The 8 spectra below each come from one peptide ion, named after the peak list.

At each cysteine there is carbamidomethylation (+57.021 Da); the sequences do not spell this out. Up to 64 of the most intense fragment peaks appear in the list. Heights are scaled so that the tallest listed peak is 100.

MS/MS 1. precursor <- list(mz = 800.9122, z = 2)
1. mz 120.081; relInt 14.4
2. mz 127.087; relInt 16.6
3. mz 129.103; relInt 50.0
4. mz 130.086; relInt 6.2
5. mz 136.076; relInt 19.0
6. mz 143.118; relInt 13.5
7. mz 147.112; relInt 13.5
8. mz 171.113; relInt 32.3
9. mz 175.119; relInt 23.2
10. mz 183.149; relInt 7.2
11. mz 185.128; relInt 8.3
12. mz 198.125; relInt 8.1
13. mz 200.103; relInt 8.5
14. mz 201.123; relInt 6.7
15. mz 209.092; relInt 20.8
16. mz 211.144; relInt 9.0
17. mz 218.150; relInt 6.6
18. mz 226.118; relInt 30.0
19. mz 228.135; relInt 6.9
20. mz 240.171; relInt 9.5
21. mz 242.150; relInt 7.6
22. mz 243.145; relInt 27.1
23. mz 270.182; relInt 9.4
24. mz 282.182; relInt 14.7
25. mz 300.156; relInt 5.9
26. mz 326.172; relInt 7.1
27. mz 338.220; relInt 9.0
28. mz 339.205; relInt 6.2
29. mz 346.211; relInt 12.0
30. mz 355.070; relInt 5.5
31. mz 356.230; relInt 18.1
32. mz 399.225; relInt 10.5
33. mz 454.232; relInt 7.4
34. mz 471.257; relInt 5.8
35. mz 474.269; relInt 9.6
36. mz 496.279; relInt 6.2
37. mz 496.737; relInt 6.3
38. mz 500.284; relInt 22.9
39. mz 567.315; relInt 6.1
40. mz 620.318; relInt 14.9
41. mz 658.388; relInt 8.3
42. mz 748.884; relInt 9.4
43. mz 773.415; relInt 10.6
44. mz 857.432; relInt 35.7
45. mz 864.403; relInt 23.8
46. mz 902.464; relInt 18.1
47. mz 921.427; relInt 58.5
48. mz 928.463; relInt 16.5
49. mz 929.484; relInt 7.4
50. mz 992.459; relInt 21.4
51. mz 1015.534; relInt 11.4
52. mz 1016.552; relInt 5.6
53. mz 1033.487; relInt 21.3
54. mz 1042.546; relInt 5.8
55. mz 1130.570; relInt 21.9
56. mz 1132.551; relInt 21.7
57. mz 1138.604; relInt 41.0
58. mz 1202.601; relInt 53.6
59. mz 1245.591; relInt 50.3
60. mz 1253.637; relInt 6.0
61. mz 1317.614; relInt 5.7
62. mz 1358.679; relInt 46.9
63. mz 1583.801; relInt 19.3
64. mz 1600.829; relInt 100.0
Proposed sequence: VAIDPLAGPM(ox)PYQGR (prob. 99%)
Monoisotopic mass: 1599.8079 Da
From protein: Succinate--CoA ligase [ADP-forming] subunit beta (sucC, A0A144D5Q5)
Taxon: Enterobacter cloacae
Ions assigned:
- Y immonium, 136.076
- a2, 143.118
- b2, 171.113
- y1, 175.119
- internal AGP, 226.118
- internal LAG, 242.150
- internal PLA, 282.182
- internal AID, 300.156
- internal IDP, 326.172
- internal PLAG, 339.205
- b4, 399.225
- b5, 496.279
- y9++, 496.737
- y5, 620.318
- y8-CH4SO, 857.432
- y7, 864.403
- y8, 921.427
- y9-CH4SO, 928.463
- y9, 992.459
- y11-CH4SO, 1138.604
- y11, 1202.601
- y12-CH4SO, 1253.637
- y12, 1317.614

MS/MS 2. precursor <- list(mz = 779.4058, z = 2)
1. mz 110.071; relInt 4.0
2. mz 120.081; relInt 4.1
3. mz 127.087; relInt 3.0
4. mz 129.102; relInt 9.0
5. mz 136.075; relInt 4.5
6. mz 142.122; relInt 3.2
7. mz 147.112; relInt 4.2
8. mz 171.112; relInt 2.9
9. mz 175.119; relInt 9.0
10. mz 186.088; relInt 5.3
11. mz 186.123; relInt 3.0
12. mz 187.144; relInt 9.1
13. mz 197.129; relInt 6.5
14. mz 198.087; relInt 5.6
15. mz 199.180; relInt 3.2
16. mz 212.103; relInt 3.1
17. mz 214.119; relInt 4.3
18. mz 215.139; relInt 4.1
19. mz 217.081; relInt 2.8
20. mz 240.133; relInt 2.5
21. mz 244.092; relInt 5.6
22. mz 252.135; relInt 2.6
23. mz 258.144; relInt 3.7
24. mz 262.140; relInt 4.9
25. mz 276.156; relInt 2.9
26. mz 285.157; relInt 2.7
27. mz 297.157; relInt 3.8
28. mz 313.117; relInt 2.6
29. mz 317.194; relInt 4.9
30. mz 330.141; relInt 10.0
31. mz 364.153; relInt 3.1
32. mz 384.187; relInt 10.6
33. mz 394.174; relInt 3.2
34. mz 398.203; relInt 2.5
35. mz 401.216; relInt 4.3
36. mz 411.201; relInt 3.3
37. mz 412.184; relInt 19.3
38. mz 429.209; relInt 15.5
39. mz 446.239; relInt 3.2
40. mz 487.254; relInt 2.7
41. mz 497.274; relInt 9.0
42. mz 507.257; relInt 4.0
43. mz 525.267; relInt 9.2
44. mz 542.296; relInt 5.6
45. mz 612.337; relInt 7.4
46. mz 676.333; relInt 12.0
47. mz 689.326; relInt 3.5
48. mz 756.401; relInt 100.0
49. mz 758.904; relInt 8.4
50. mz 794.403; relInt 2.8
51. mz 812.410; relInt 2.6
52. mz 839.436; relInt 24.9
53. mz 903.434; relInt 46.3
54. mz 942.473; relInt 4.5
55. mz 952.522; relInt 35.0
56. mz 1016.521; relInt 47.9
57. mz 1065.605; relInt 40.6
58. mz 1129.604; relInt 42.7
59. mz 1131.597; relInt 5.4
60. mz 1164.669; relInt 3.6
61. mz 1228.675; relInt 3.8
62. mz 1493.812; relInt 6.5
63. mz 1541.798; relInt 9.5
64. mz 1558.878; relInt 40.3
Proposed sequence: GSANVLIM(ox)PNVEAAR (prob. 99%)
Monoisotopic mass: 1556.7981 Da
From protein: NADP-dependent malic enzyme (TUM16652_17440, A0ABD0BNR8)
Taxon: Enterobacter cloacae
Ions assigned:
- y1, 175.119
- internal AN, 186.088
- internal NV-CO, 186.123
- b3-H2O, 198.087
- internal PN, 212.103
- internal NV, 214.119
- internal ANV, 285.157
- b4-NH3, 313.117
- y3, 317.194
- b4, 330.141
- a5, 401.216
- b5-H2O, 411.201
- b5-NH3, 412.184
- b5, 429.209
- y4, 446.239
- b6-NH3, 525.267
- b6, 542.296
- y7, 756.401
- y8-CH4SO, 839.436
- y8, 903.434
- y9-CH4SO, 952.522
- y9, 1016.521
- y10-CH4SO, 1065.605
- y10, 1129.604
- y11-CH4SO, 1164.669
- y11, 1228.675

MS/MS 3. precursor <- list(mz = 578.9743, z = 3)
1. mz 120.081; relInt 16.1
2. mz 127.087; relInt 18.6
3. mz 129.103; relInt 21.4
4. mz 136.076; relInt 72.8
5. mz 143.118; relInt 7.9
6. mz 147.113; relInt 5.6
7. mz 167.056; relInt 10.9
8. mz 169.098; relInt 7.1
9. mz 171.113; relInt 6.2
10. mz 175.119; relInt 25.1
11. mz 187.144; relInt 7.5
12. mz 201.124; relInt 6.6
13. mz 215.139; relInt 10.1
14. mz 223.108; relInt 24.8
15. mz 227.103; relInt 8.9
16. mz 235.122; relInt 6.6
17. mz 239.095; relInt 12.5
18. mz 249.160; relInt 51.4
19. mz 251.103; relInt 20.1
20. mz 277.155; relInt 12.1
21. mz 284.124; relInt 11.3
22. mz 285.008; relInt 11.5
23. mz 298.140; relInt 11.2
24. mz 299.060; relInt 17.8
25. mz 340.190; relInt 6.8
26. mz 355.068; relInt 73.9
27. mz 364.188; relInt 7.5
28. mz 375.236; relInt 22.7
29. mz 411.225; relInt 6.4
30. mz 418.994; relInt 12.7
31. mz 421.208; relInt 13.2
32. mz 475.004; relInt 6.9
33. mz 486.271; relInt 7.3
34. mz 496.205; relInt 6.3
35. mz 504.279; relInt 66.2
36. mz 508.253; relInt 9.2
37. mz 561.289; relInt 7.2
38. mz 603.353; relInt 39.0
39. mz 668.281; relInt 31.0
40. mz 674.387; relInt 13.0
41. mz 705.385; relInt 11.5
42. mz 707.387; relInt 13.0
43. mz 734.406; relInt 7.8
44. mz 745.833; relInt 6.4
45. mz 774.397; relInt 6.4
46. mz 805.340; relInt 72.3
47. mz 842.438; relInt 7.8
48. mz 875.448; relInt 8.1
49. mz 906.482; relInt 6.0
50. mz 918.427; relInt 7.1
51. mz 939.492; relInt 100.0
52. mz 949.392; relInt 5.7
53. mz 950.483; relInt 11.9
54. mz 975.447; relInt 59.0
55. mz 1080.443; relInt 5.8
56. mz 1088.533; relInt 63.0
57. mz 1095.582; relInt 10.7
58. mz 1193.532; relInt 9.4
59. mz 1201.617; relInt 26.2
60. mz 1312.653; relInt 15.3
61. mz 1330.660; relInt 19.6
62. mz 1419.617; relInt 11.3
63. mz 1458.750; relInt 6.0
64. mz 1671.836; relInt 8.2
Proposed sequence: YISYLGVPHADITTGK (prob. 90%)
Monoisotopic mass: 1733.8988 Da
From protein: HTH-type transcriptional regulator TreR (treR, A0A7H8UAI3)
Taxon: Enterobacter cloacae
Ions assigned:
- y1-H2O, 129.103
- Y immonium, 136.076
- y1, 147.113
- a2, 249.160
- b2, 277.155
- b3, 364.188
- internal SYLG, 421.208
- y7, 705.385
- y8, 842.438
- y9, 939.492
- y11, 1095.582
- y14, 1458.750

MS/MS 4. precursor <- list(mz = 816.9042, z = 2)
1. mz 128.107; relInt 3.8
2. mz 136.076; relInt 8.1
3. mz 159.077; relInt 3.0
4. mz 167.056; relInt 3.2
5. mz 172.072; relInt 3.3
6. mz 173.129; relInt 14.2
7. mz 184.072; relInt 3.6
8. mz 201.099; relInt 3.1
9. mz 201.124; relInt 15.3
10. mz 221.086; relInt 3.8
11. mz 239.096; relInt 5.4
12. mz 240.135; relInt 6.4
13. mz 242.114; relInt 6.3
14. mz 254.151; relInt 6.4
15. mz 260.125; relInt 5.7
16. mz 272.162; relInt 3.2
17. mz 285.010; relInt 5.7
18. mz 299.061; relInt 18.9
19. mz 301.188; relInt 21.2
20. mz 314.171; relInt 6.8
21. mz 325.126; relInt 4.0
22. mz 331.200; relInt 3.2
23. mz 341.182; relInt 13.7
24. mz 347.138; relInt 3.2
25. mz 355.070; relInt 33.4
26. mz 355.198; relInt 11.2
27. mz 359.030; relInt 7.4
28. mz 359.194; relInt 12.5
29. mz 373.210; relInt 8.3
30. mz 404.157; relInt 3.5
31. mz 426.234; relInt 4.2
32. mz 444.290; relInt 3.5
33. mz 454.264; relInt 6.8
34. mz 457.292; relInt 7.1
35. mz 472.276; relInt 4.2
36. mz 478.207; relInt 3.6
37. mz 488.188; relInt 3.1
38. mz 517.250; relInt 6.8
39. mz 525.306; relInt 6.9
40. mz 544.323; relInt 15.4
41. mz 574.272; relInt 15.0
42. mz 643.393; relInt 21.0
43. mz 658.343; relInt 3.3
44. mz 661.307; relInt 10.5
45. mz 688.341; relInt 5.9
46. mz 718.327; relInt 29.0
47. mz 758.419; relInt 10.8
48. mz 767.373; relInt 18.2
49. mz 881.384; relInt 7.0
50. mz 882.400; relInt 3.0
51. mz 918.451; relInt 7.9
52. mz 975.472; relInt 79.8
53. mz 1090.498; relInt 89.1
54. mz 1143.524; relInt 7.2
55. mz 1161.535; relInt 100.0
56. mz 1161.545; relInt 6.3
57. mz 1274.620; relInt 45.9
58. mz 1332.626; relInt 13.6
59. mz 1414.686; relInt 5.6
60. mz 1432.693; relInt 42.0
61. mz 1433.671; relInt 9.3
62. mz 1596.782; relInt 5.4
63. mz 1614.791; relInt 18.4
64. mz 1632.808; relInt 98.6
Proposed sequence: VTGTLADGCDVSRPGK (prob. 99%)
Monoisotopic mass: 1631.7937 Da
Ions assigned:
- internal TG, 159.077
- a2, 173.129
- b2, 201.124
- b3-H2O, 240.135
- internal TGT-H2O, 242.114
- internal GTL-H2O, 254.151
- internal TGT, 260.125
- internal GTL, 272.162
- y3, 301.188
- a4, 331.200
- b4-H2O, 341.182
- b4, 359.194
- internal TGTL, 373.210
- b5-H2O, 454.264
- y4, 457.292
- b5, 472.276
- b6-H2O, 525.306
- y5, 544.323
- y6, 643.393
- b7, 658.343
- y13++, 688.341
- y7, 758.419
- y15++, 767.373
- y8, 918.451
- y9, 975.472
- y10, 1090.498
- y11-H2O, 1143.524
- y11, 1161.535
- y12, 1274.620
- b13, 1332.626
- y14-H2O, 1414.686
- y14, 1432.693
- parent, 1632.808

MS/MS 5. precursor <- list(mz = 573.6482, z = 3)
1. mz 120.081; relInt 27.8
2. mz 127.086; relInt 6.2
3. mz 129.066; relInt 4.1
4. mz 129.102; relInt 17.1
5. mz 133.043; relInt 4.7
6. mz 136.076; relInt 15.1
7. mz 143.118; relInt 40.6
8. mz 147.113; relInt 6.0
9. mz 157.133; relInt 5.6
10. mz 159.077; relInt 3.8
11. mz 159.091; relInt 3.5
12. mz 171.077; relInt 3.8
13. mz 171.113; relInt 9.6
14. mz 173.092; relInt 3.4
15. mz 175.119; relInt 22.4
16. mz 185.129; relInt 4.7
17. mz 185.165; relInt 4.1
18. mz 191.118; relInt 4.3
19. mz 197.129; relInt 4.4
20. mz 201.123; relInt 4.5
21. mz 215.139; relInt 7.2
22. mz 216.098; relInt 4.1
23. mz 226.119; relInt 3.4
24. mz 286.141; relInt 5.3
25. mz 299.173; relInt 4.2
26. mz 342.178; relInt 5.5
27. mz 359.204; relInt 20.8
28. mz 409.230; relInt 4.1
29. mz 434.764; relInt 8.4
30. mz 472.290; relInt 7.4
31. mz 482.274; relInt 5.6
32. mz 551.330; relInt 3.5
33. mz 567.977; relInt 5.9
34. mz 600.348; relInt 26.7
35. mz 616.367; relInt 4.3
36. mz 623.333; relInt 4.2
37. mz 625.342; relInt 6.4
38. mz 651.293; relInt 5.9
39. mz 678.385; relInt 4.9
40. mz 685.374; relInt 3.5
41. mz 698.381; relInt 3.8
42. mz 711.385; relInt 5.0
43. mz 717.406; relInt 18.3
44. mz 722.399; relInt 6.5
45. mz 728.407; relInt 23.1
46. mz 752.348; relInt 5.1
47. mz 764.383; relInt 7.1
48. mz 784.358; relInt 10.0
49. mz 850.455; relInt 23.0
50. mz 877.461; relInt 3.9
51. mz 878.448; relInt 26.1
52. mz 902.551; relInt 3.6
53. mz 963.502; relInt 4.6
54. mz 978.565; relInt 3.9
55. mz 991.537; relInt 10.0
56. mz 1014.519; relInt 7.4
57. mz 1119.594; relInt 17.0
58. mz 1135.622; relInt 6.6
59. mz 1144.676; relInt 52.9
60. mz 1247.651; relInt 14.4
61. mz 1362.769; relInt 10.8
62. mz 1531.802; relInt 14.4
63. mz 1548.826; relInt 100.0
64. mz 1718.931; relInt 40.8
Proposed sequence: GIDALRDHLQQIPSR (prob. 99%)
Monoisotopic mass: 1717.9224 Da
Ions assigned:
- a2, 143.118
- internal AL-CO, 157.133
- b2, 171.113
- y1, 175.119
- internal AL, 185.129
- b3, 286.141
- y3-NH3, 342.178
- y3, 359.204
- y4, 472.290
- parent-NH3+++, 567.977
- y5, 600.348
- y10++, 625.342
- y6-NH3, 711.385
- y12++, 717.406
- y6, 728.407
- a8, 850.455
- b8, 878.448
- b9, 991.537
- b10, 1119.594
- b11, 1247.651
- y11, 1362.769
- y13-NH3, 1531.802
- y13, 1548.826
- parent, 1718.931

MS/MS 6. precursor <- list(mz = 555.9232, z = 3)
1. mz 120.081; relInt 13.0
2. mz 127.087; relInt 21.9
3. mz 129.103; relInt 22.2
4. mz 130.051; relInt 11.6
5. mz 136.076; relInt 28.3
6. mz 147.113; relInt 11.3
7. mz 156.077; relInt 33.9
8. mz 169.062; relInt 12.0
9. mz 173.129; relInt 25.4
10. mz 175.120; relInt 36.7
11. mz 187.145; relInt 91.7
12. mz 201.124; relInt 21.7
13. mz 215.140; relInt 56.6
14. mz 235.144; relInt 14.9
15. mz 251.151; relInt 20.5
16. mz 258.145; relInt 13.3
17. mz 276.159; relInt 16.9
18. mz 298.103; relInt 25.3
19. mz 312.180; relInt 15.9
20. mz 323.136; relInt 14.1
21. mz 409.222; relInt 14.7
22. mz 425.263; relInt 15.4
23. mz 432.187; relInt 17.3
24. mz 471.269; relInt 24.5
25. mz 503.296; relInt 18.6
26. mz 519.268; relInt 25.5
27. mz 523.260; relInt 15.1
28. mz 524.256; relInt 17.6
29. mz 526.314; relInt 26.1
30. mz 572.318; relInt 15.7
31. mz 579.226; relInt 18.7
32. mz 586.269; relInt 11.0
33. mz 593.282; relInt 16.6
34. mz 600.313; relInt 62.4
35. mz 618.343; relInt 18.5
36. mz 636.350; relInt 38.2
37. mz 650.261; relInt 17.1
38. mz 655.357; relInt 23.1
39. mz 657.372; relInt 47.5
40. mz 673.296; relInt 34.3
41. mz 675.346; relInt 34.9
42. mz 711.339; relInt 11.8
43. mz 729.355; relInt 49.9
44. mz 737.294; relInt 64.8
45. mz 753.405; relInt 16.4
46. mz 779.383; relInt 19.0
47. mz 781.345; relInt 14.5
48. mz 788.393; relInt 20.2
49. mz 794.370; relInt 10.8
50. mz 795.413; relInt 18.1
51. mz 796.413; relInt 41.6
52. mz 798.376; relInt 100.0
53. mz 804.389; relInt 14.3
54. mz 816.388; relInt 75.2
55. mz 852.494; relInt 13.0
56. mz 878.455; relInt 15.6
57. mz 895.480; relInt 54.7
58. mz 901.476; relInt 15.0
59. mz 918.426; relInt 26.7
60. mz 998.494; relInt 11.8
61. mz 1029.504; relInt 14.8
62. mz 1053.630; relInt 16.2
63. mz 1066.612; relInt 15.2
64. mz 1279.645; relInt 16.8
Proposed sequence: RISNEESISAM(ox)FEH (prob. 99%)
Monoisotopic mass: 1664.7464 Da
From protein: Ribose-phosphate pyrophosphokinase (prs, A0A0P8J226)
Taxon: Enterobacter cloacae
Ions assigned:
- F immonium, 120.081
- b2-NH3++, 127.087
- y1, 156.077
- y3, 432.187
- b4, 471.269
- a5, 572.318
- y4, 579.226
- b5, 600.313
- y5, 650.261
- y6-CH4SO, 673.296
- b6-H2O, 711.339
- b6, 729.355
- y6, 737.294
- a7, 788.393
- b7-H2O, 798.376
- b7, 816.388
- b9-H2O, 998.494

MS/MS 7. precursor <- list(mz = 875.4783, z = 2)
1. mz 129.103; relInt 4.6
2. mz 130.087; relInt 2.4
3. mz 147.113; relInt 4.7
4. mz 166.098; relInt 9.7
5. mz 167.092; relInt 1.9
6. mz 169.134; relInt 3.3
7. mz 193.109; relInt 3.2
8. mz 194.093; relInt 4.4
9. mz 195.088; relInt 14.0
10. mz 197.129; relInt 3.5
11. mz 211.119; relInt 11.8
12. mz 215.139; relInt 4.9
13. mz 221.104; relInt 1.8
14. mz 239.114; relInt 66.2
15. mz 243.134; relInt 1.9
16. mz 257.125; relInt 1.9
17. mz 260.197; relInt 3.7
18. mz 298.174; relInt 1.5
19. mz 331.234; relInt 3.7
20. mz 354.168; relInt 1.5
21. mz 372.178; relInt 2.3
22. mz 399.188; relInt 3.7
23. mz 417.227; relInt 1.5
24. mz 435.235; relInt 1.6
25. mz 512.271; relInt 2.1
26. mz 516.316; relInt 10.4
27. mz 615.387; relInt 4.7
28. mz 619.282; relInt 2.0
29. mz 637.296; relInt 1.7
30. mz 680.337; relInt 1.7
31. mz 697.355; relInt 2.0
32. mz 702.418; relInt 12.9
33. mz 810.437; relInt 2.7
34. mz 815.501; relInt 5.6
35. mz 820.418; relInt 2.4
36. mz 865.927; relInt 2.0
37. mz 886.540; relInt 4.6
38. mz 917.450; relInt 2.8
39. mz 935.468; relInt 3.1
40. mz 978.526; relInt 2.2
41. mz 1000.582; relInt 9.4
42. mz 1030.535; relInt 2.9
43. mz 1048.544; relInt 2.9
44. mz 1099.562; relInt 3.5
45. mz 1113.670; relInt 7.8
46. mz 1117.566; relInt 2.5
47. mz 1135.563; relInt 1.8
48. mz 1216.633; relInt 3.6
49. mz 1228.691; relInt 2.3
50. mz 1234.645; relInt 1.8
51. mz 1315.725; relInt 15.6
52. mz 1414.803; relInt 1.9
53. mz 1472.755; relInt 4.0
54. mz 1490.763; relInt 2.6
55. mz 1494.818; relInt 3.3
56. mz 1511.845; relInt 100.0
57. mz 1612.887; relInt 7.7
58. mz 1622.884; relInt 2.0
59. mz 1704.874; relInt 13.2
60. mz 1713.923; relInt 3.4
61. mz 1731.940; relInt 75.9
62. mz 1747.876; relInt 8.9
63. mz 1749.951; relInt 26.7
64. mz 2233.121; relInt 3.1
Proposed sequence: HTPVSDINALSVGQALK (prob. 99%)
Monoisotopic mass: 1748.9421 Da
From protein: RNA chaperone ProQ (proQ, A0A156U8I3)
Taxon: Enterobacter cloacae
Ions assigned:
- y1-H2O, 129.103
- y1-NH3, 130.087
- y1, 147.113
- internal PV-CO, 169.134
- internal PV, 197.129
- a2, 211.119
- b2-H2O, 221.104
- b2, 239.114
- internal GQA, 257.125
- y2, 260.197
- internal TPV, 298.174
- y3, 331.234
- internal PVSD, 399.188
- b4-H2O, 417.227
- b4, 435.235
- internal PVSDI, 512.271
- y5, 516.316
- y6, 615.387
- b6-H2O, 619.282
- b6, 637.296
- y7, 702.418
- y8, 815.501
- y9, 886.540
- b9-H2O, 917.450
- b9, 935.468
- y10, 1000.582
- b10-H2O, 1030.535
- b10, 1048.544
- y11, 1113.670
- b11-H2O, 1117.566
- b12-H2O, 1216.633
- y12, 1228.691
- b12, 1234.645
- y13, 1315.725
- y14, 1414.803
- b15-H2O, 1472.755
- b15, 1490.763
- y15-NH3, 1494.818
- y15, 1511.845
- y16, 1612.887
- parent, 1749.951

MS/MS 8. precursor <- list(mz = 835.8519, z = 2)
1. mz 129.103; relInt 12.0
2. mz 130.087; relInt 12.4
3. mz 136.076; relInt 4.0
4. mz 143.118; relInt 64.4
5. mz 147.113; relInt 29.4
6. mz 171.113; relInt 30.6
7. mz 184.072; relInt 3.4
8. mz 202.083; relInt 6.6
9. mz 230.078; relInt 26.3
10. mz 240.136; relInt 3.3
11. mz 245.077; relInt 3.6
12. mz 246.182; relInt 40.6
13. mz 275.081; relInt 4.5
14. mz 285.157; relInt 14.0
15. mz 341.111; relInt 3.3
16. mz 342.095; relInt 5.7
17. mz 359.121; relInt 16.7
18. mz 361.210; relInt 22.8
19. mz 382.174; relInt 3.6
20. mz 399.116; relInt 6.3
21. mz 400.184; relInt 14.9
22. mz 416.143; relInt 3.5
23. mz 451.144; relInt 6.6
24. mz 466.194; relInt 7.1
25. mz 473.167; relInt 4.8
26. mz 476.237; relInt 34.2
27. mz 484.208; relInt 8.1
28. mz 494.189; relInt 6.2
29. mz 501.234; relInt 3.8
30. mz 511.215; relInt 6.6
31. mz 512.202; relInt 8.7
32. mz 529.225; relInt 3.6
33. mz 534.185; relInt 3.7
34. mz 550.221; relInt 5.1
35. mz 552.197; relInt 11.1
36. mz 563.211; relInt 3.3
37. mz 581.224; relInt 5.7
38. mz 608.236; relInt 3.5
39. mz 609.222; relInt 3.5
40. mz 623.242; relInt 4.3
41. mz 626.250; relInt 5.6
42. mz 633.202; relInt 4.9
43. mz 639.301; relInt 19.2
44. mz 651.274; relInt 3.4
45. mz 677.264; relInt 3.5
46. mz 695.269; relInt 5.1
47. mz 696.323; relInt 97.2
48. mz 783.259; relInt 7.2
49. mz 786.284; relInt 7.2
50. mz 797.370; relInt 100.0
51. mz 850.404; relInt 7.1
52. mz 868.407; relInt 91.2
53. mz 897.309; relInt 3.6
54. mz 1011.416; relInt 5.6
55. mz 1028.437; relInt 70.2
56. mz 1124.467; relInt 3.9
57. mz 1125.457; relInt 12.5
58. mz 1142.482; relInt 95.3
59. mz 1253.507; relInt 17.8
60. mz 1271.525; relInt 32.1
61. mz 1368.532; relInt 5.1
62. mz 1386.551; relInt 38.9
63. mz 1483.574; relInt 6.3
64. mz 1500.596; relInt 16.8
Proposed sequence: GLNDENCATGYDDVK (prob. 99%)
Monoisotopic mass: 1669.6890 Da
From protein: nitrate reductase (quinone) (HWQ14_14855, A0A7H8UGL1)
Taxon: Enterobacter cloacae
Ions assigned:
- y1-H2O, 129.103
- y1-NH3, 130.087
- Y immonium, 136.076
- a2, 143.118
- y1, 147.113
- b2, 171.113
- internal ND-CO, 202.083
- internal ND, 230.078
- internal DE, 245.077
- y2, 246.182
- internal NC, 275.081
- b3, 285.157
- internal NDE-H2O, 341.111
- internal NDE, 359.121
- y3, 361.210
- b4-H2O, 382.174
- b4, 400.184
- internal GYDD, 451.144
- internal NDEN, 473.167
- y4, 476.237
- a5, 501.234
- b5-H2O, 511.215
- b5-NH3, 512.202
- b5, 529.225
- b6-NH3, 626.250
- y5, 639.301
- y6, 696.323
- y7, 797.370
- y8-H2O, 850.404
- y8, 868.407
- y9-NH3, 1011.416
- y9, 1028.437
- y10-H2O, 1124.467
- y10-NH3, 1125.457
- y10, 1142.482
- y11-H2O, 1253.507
- y11, 1271.525
- y12-H2O, 1368.532
- y12, 1386.551
- y13-NH3, 1483.574
- y13, 1500.596

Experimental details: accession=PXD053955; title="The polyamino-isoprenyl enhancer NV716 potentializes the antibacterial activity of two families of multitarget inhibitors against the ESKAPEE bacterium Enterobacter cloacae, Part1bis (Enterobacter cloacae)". Derived from Enterobacter cloacae. Digested with trypsin. The mass spectrometer was Q Exactive Plus. Charge deconvolution was applied to those fragments whose charge was readable.